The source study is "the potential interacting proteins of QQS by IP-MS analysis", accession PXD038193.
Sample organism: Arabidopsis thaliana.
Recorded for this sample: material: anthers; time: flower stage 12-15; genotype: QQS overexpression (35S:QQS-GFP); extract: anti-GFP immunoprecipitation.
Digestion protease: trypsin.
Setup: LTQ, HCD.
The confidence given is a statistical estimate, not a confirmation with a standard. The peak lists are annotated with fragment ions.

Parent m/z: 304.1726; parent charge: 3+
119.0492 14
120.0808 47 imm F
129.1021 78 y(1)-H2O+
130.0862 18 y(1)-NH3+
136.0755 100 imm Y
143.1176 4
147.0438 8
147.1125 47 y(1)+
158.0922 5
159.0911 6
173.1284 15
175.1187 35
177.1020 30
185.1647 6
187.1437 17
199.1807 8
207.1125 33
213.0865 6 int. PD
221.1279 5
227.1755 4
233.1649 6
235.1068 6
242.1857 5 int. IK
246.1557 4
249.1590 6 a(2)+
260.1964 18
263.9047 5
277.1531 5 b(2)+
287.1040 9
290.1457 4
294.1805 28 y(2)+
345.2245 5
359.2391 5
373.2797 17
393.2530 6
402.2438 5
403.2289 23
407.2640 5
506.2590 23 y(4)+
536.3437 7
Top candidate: YIKPDFK (probable, 95%)
Molecular formula: C45H67N9O11; Mass error: -0.0 ppm; Cleavages seen: 4 of 6